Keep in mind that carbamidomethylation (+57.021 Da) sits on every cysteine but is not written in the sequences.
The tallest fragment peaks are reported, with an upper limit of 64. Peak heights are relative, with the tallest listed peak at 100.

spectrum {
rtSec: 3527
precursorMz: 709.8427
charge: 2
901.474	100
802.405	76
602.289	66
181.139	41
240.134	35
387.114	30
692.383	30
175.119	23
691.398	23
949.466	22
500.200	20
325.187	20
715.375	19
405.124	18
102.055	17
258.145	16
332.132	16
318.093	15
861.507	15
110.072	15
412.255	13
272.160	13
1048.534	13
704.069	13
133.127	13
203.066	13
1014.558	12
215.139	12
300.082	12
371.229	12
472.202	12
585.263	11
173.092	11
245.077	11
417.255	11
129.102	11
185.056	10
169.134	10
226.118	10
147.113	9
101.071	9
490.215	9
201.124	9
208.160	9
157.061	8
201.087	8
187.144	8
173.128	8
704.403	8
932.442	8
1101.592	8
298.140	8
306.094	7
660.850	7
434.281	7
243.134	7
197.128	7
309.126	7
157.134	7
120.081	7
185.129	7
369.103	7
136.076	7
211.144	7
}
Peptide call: N[+0.9840]SDSIVSLPQSDR 0.99
Modifications: deamidation on N1; Calculated mass: 1417.6685 Da; Matched intensity: 46%; Bonds covered: 8 of 12; Protein match: CLIP-associating protein 1 (CLASP1, Q7Z460); Protein positions: 542-554; Organism: Homo sapiens; Observed mass: 1417.671 Da
Fragment matches: 901.47 -> y8, 802.41 -> y7, 602.29 -> y5, 387.11 -> b4-H2O, 175.12 -> y1, 500.20 -> b5-H2O, 715.38 -> y6, 405.12 -> b4, 318.09 -> b3, 203.07 -> b2, 1014.56 -> y9, 300.08 -> b3-H2O, 585.26 -> y5-NH3, 185.06 -> b2-H2O, 226.12 -> int PQ, 101.07 -> immonium Q, 201.12 -> int SI, 173.13 -> int SI-CO, 1101.59 -> y10, 211.14 -> int LP

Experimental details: organism=Homo sapiens. Recorded for this sample: material: T lymphocyte nuclei; extract: TiO2 phosphopeptide enrichment; silac mix: resting vs IL-2 stimulated 5 min. Proteolysis was carried out with trypsin. How were the ions fragmented? By HCD.